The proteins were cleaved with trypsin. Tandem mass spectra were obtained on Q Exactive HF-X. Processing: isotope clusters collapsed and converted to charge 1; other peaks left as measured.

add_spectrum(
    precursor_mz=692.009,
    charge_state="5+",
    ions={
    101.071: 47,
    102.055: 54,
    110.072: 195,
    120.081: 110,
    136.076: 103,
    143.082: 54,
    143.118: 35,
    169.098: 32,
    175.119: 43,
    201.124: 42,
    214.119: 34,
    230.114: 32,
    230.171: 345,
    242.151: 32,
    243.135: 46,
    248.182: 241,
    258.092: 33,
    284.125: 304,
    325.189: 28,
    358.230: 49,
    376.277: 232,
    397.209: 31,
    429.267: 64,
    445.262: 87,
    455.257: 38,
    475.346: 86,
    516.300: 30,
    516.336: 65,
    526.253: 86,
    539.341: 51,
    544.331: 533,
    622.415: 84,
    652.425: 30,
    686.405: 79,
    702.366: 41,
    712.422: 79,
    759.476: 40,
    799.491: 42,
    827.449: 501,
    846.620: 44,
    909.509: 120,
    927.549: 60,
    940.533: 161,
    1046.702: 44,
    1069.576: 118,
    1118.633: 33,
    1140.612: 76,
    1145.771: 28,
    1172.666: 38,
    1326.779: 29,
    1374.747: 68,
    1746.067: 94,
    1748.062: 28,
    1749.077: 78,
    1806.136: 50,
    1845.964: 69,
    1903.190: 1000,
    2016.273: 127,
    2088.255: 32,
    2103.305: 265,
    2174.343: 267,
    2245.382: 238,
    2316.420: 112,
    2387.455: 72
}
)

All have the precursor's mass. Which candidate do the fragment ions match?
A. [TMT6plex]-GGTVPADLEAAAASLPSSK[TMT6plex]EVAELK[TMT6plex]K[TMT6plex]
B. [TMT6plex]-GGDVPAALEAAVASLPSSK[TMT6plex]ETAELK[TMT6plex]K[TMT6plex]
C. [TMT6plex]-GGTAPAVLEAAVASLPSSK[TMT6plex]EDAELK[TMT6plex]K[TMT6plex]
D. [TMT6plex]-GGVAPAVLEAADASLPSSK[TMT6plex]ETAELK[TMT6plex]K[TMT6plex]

Pick A, [TMT6plex]-GGTVPADLEAAAASLPSSK[TMT6plex]EVAELK[TMT6plex]K[TMT6plex].

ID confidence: 99%
Fragment assignments:
376.277  y1 +K[TMT6plex]
846.620  y3 +LK[TMT6plex]
1046.702  y5 +AE
1145.771  y6 +V
1806.136  y10
1903.190  y11 +P
2016.273  y12 +L
2103.305  y13 +S
2174.343  y14 +A
2245.382  y15 +A
2316.420  y16 +A
2387.455  y17 +A
445.262  b3 +[TMT6plex]-GGT
544.331  b4 +V
712.422  b6 +PA
827.449  b7 +D
940.533  b8 +L
1069.576  b9 +E
1140.612  b10 +A
516.336  a4
143.082  internal AA
169.098  internal PA
201.124  internal TV
214.119  internal AAA
230.114  internal AAS
243.135  internal LE
284.125  internal PAD
397.209  internal PADL
526.253  internal PADLE
102.055  immonium E
230.171  whole tag